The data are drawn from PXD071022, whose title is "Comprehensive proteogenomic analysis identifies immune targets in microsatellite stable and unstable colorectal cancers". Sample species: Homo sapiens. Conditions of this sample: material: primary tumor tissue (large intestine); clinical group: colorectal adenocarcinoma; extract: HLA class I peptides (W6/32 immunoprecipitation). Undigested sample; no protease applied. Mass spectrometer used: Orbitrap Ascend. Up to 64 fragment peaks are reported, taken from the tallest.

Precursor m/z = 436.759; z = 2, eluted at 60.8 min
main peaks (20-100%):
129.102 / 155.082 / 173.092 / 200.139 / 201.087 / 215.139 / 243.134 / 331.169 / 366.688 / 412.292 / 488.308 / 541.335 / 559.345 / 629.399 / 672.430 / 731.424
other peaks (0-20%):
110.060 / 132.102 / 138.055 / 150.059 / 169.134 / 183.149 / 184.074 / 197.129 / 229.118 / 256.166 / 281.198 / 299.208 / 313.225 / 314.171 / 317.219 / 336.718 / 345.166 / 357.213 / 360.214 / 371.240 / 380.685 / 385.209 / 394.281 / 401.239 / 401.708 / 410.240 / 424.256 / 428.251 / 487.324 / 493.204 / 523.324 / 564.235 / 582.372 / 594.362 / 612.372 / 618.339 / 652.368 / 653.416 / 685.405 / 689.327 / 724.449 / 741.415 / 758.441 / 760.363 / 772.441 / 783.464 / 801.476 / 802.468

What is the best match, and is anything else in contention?
AEIAKVEL
Conf.: firm

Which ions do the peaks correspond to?
132.102 is y(1)+; 173.092 is a(2)+; 200.139 is int AK; 201.087 is b(2)+; 229.118 is int VE; 243.134 is y(2)-H2O+; 299.208 is int AKV; 313.225 is int IAK; 314.171 is b(3)+; 336.718 is y(6)++; 357.213 is a(4)+; 360.214 is y(3)+; 385.209 is b(4)+; 401.239 is y(7)++; 412.292 is int IAKV; 428.251 is int AKVE; 488.308 is y(4)+; 541.335 is y(5)-H2O+; 559.345 is y(5)+; 594.362 is b(6)-H2O+; 612.372 is b(6)+; 672.430 is y(6)+; 741.415 is b(7)+; 783.464 is y(7)-H2O+; 801.476 is y(7)+

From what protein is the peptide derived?
Non-POU domain-containing octamer-binding protein (NONO, Q15233), residues 122 to 129.

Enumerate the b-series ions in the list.
b2, b3, b4, b6 and b7.

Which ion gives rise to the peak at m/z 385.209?
The ion observed at m/z 385.209 is b(4)+. It represents the first 4 residues (AEIA), charge 1+.